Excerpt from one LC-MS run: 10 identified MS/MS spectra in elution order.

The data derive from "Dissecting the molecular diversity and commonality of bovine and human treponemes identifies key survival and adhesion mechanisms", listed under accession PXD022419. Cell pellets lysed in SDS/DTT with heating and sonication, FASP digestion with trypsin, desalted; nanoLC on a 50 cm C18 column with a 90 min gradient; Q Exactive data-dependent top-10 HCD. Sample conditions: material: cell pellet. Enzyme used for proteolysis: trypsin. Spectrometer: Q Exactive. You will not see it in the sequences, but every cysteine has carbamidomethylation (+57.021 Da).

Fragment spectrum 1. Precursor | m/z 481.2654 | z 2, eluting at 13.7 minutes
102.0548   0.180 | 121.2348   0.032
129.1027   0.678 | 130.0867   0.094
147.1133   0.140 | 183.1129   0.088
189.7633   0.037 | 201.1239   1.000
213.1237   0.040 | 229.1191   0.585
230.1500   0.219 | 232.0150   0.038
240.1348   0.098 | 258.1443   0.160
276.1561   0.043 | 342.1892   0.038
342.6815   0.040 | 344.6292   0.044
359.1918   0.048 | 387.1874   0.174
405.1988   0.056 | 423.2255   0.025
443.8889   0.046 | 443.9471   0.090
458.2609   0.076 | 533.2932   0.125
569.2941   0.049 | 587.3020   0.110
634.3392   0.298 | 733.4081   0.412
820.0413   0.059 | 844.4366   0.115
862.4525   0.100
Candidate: VEVTKEEK
Confidence: 99%
Also possible: none
Modifications: none
Order not fixed by the main ion series: none
Peak identities: 102.0548 is imm. E; 129.1027 is y1-H2O; 130.0867 is y1-NH3; 147.1133 is y1; 201.1239 is a2; 229.1191 is b2; 230.1500 is internal-TK; 258.1443 is y2-H2O; 276.1561 is y2; 359.1918 is internal-TKE; 387.1874 is y3-H2O; 405.1988 is y3; 458.2609 is internal-EVTK; 533.2932 is y4; 634.3392 is y5; 733.4081 is y6; 844.4366 is y7-H2O; 862.4525 is y7

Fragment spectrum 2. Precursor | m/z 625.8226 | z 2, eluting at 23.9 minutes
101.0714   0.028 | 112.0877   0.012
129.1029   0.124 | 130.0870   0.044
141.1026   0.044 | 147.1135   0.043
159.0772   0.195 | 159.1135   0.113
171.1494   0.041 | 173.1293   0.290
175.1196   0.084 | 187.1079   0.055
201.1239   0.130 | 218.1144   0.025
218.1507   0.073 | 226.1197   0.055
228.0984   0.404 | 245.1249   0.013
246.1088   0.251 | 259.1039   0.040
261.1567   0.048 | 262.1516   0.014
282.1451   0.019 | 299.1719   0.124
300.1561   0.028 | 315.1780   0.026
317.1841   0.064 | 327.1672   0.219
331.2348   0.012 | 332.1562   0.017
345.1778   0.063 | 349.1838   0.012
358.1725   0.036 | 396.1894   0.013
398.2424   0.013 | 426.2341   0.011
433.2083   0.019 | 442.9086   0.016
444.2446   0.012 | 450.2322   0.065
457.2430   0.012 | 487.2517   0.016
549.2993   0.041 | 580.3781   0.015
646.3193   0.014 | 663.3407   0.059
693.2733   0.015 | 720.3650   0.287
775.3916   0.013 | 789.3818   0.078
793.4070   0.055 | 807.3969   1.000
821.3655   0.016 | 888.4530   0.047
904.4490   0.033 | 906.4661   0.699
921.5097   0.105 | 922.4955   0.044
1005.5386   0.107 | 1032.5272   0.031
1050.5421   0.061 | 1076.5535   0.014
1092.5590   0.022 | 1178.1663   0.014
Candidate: TGSVVSGNVTSSR
Confidence: 99%
Also possible: none
Modifications: none
Order not fixed by the main ion series: T1-G2
Peak identities: 112.0877 is imm. R-NH3; 159.0772 is b2; 159.1135 is internal-SV-CO; 173.1293 is internal-VT-CO; 175.1196 is y1; 187.1079 is internal-SV; 201.1239 is internal-VT; 218.1144 is a3; 228.0984 is b3-H2O; 245.1249 is y2-NH3; 246.1088 is b3; 259.1039 is internal-SGN; 262.1516 is y2; 317.1841 is a4; 327.1672 is b4-H2O; 332.1562 is y3-NH3; 345.1778 is b4; 349.1838 is y3; 358.1725 is internal-VSGN; 426.2341 is b5-H2O; 433.2083 is y4-NH3; 444.2446 is b5; 450.2322 is y4; 549.2993 is y5; 646.3193 is y6-NH3; 663.3407 is y6; 720.3650 is y7; 789.3818 is y8-H2O; 807.3969 is y8; 888.4530 is y9-H2O; 906.4661 is y9; 1005.5386 is y10; 1092.5590 is y11

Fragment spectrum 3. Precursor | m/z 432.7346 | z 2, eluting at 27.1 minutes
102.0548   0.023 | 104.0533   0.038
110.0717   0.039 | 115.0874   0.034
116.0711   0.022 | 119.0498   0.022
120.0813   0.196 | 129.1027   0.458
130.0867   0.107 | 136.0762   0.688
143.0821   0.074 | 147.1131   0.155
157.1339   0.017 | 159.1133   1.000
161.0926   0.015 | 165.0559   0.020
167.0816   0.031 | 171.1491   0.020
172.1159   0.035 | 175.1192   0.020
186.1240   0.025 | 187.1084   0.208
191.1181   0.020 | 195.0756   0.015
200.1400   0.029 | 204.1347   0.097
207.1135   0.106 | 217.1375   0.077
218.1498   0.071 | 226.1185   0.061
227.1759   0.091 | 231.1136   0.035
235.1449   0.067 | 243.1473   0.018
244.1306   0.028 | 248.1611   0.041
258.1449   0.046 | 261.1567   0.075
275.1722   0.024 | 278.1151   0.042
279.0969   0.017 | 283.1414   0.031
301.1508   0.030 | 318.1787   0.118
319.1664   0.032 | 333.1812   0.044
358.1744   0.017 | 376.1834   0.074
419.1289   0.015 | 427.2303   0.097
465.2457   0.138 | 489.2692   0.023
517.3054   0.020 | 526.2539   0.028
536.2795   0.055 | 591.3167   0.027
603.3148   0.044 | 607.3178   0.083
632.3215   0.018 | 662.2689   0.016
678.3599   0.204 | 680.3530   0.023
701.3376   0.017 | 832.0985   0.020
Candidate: SVAAAFGNK
Confidence: 99%
Also possible: none
Modifications: none
Order not fixed by the main ion series: S1-V2
Peak identities: 115.0874 is internal-AA-CO; 120.0813 is imm. F; 129.1027 is y1-H2O; 130.0867 is y1-NH3; 143.0821 is internal-AA; 147.1131 is y1; 159.1133 is a2; 187.1084 is b2; 243.1473 is y2-H2O; 244.1306 is y2-NH3; 258.1449 is b3; 261.1567 is y2; 301.1508 is y3-NH3; 318.1787 is y3; 465.2457 is y4; 536.2795 is y5; 607.3178 is y6; 678.3599 is y7

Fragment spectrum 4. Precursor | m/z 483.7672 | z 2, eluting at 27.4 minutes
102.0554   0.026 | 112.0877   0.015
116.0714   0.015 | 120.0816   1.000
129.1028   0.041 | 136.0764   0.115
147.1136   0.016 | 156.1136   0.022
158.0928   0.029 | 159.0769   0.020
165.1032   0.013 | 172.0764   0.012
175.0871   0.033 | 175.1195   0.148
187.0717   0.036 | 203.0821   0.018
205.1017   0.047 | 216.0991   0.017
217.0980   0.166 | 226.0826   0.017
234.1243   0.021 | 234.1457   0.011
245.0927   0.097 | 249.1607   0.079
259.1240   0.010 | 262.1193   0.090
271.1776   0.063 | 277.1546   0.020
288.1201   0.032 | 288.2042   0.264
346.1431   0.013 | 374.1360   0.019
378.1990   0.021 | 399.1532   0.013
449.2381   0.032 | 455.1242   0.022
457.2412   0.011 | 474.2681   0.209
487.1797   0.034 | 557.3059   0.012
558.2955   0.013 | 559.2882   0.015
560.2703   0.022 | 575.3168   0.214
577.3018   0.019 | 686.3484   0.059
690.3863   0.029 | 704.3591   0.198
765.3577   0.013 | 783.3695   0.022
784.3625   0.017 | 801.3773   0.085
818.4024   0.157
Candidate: LYIQAGSSK
Confidence: 90%
Also possible: none
Modifications: none
Order not fixed by the main ion series: L1-Y2, G6-S7
Peak identities: 129.1028 is y1-H2O; 136.0764 is imm. Y; 147.1136 is y1; 234.1457 is y2; 249.1607 is a2; 277.1546 is b2; 378.1990 is y4; 449.2381 is y5; 559.2882 is y6-H2O; 560.2703 is y6-NH3; 577.3018 is y6; 690.3863 is y7
Probably mixed in: FNETGEIR, charge 2, m/z 483.24; its peaks: 175.1195 is y1; 262.1193 is b2; 288.2042 is y2; 474.2681 is y4; 575.3168 is y5; 704.3591 is y6; 818.4024 is y7

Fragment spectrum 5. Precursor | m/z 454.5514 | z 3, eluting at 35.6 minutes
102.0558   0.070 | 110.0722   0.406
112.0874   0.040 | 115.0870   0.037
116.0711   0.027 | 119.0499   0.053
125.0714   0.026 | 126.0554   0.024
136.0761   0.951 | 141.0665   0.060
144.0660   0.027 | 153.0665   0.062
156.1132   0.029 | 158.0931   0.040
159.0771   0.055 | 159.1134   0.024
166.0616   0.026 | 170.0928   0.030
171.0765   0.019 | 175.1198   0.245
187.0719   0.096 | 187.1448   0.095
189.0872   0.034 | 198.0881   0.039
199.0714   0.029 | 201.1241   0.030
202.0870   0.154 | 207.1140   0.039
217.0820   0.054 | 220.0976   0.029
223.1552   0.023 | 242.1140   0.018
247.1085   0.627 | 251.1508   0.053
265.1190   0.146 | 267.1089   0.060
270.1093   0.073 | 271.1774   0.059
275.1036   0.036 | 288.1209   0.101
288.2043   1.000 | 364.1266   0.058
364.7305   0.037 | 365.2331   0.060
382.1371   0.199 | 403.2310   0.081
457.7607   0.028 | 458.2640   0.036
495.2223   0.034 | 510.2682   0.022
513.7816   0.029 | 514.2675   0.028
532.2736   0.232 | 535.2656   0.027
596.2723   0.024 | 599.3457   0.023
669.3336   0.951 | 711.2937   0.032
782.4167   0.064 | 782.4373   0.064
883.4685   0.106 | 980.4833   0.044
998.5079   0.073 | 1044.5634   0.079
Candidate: EYADTLHEDLR
Confidence: 99%
Also possible: none
Modifications: none
Order not fixed by the main ion series: E1-Y2, A3-D4
Peak identities: 102.0558 is a1; 110.0722 is imm. H; 112.0874 is imm. R-NH3; 136.0761 is imm. Y; 158.0931 is y1-NH3; 159.0771 is internal-AD-CO; 175.1198 is y1; 187.0719 is internal-AD; 189.0872 is internal-DT-CO; 199.0714 is internal-DT-H2O; 217.0820 is internal-DT; 223.1552 is internal-LH-CO; 251.1508 is internal-LH; 265.1190 is a2; 267.1089 is internal-HE; 270.1093 is internal-ADT-H2O; 271.1774 is y2-NH3; 275.1036 is b2-H2O; 288.1209 is internal-ADT; 288.2043 is y2; 364.1266 is internal-HED-H2O; 382.1371 is internal-HED; 403.2310 is y3; 495.2223 is internal-LHED; 514.2675 is y4-H2O; 532.2736 is y4; 535.2656 is y9(2+); 669.3336 is y5; 782.4167 is y6; 883.4685 is y7; 980.4833 is y8-H2O

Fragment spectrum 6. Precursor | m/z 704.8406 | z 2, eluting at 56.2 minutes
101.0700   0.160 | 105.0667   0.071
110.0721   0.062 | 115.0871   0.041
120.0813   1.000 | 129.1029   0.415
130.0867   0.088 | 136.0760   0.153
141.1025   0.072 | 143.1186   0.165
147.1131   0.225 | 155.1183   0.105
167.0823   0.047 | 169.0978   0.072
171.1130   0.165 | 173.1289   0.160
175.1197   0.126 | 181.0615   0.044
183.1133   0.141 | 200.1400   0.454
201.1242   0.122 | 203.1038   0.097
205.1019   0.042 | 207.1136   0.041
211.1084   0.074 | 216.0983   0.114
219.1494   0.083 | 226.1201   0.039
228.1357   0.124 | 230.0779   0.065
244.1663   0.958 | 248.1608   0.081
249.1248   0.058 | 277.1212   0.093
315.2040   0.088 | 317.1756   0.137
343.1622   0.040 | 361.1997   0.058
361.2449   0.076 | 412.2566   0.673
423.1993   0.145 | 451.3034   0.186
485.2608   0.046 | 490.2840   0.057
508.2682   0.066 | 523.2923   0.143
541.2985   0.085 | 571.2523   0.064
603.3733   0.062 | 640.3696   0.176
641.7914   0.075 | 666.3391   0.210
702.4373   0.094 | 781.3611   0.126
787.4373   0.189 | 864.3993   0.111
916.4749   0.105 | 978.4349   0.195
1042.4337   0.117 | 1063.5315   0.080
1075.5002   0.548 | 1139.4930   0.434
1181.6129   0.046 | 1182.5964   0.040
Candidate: GLVPNM(ox)DSAFWR
Confidence: 99%
Also possible: none
Modifications: oxidation on M6
Order not fixed by the main ion series: G1-L2, N5-M6, S8-A9
Peak identities: 120.0813 is imm. F; 143.1186 is a2; 171.1130 is b2; 175.1197 is y1; 361.1997 is y2; 508.2682 is y3; 666.3391 is y5; 781.3611 is y6; 864.3993 is y7-CH4SO; 1042.4337 is y8; 1075.5002 is y9-CH4SO; 1139.4930 is y9
Probably mixed in: ISQENDKSFFEFVEPAPK, charge 3, m/z 704.68; its peaks: 147.1131 is y1; 201.1242 is b2; 244.1663 is y2; 315.2040 is y3; 412.2566 is y4; 541.2985 is y5; 640.3696 is y6; 787.4373 is y7; 916.4749 is y8

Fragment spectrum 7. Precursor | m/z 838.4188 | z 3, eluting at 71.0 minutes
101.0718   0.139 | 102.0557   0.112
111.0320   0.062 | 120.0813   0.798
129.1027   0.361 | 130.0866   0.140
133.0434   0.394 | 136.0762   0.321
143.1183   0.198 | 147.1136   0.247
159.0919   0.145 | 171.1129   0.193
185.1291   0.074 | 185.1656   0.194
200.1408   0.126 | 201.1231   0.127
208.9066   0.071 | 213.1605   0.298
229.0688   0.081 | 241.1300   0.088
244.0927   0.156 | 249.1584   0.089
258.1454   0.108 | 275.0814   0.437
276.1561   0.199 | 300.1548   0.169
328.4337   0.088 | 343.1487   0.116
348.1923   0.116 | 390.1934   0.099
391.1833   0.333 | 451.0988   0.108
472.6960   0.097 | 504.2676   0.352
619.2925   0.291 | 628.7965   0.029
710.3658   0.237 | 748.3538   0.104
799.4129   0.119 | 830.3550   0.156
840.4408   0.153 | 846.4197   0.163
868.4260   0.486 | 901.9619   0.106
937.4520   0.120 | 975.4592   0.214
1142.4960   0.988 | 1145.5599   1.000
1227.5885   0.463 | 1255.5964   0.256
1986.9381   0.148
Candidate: TRFSFASACNLLGLEVQDLDEK
Confidence: 99%
Also possible: none
Modifications: only the fixed ones
Order not fixed by the main ion series: T1-A6, S7-A8, C9-N10, G13-L14, V16-Q17
Peak identities: 101.0718 is imm. Q; 102.0557 is imm. E; 120.0813 is imm. F; 129.1027 is y1-H2O; 130.0866 is y1-NH3; 133.0434 is imm. C(cam); 143.1183 is internal-LG-CO; 147.1136 is y1; 171.1129 is internal-LG; 241.1300 is b2-NH3; 244.0927 is internal-QD; 258.1454 is y2-H2O; 275.0814 is internal-CN; 276.1561 is y2; 300.1548 is internal-GLE; 390.1934 is b7-H2O(2+); 391.1833 is y3; 504.2676 is y4; 619.2925 is y5; 710.3658 is b6; 840.4408 is a8; 846.4197 is y7; 868.4260 is b8; 975.4592 is y8; 1142.4960 is b10; 1145.5599 is y10; 1227.5885 is a11; 1255.5964 is b11

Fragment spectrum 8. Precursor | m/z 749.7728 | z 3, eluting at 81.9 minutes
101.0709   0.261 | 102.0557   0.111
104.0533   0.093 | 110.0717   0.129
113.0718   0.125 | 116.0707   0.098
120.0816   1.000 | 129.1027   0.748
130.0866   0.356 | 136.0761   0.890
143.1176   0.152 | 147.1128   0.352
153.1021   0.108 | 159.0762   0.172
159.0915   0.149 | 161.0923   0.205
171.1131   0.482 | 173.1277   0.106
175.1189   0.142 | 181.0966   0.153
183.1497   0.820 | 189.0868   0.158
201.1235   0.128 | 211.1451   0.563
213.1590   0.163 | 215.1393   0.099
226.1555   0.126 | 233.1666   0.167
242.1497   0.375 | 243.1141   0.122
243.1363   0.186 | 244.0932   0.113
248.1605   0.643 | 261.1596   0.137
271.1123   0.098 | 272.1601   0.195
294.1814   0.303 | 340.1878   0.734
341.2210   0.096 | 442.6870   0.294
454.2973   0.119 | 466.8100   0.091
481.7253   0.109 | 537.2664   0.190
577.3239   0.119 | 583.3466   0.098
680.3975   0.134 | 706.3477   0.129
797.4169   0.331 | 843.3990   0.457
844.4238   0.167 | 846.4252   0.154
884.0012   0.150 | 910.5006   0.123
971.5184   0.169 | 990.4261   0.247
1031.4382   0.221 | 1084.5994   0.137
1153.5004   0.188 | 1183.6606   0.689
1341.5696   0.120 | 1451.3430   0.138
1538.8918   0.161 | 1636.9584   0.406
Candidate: LGTPLEVLQIVLKHEESITK
Confidence: 99%
Also possible: none
Modifications: none
Order not fixed by the main ion series: L1-G2, P4-E6, V7-I10, K13-E15, E16-I18
Peak identities: 101.0709 is imm. Q; 102.0557 is imm. E; 110.0717 is imm. H; 116.0707 is y2-NH3(2+); 129.1027 is y1-H2O; 130.0866 is y1-NH3; 143.1176 is a2; 147.1128 is y1; 153.1021 is b2-H2O; 171.1131 is b2; 248.1605 is y2; 272.1601 is b3; 340.1878 is internal-PLE; 341.2210 is internal-VLQ; 577.3239 is y5; 680.3975 is internal-PLEVLQ; 971.5184 is y8; 1084.5994 is y9; 1183.6606 is y10; 1636.9584 is y14

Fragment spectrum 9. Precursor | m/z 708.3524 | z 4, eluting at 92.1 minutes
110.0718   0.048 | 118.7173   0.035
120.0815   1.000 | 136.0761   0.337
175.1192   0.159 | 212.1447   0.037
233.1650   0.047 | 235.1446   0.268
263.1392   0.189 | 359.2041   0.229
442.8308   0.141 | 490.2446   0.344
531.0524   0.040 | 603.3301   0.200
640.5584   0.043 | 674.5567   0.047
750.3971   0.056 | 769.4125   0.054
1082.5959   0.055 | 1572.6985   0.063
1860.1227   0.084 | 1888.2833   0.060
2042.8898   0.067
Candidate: VYIGYDEALSHLIEAGSDFFLMPSR
Confidence: 90%
Also possible: none
Modifications: none
Order not fixed by the main ion series: V1-Y2, I3-F19, P23-S24
Peak identities: 110.0718 is imm. H; 120.0815 is imm. F; 136.0761 is imm. Y; 175.1192 is y1; 235.1446 is a2; 263.1392 is b2; 359.2041 is y3; 490.2446 is y4; 603.3301 is y5; 750.3971 is y6

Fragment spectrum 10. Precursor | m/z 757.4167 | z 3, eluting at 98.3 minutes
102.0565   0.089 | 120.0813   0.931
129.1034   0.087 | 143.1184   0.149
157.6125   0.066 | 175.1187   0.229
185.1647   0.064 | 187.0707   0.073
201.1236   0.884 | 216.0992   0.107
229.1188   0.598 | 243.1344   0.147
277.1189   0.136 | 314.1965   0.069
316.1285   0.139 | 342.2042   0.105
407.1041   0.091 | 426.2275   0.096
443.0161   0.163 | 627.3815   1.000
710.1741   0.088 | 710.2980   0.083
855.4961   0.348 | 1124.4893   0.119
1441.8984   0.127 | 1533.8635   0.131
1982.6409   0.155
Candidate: DIIEFANTVDLALVEPLLER
Confidence: 90%
Also possible: none
Modifications: none
Order not fixed by the main ion series: D1-I2, E4-L13, V14-E15, P16-E19
Peak identities: 102.0565 is imm. E; 120.0813 is imm. F; 175.1187 is y1; 201.1236 is a2; 216.0992 is internal-NT; 229.1188 is b2; 243.1344 is internal-IE; 277.1189 is internal-EF; 314.1965 is y5(2+); 342.2042 is b3; 627.3815 is y5; 855.4961 is y7